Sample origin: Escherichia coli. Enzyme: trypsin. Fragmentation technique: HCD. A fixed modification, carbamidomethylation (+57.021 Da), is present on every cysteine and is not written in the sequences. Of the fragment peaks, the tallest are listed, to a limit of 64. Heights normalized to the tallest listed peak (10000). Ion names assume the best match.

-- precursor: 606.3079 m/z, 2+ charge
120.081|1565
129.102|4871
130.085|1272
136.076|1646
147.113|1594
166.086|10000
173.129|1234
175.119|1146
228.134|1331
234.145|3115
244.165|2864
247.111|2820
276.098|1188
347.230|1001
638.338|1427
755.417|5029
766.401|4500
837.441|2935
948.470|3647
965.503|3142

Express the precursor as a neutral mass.
A neutral mass of 1210.601 Da follows from (m/z − 1.00728) × 2.

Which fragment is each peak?
y1: 147.113
y2: 234.145
y3: 347.230
y6: 638.338
y8: 766.401
y9: 837.441
y10: 965.503
b2: 247.111
y1-H2O: 129.102
y1-NH3: 130.085
y10-NH3: 948.470
Imm-Y: 136.076

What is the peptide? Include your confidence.
VM[Oxidation]QAGAAGYLSK (confident, 99%)

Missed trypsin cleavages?
None were missed.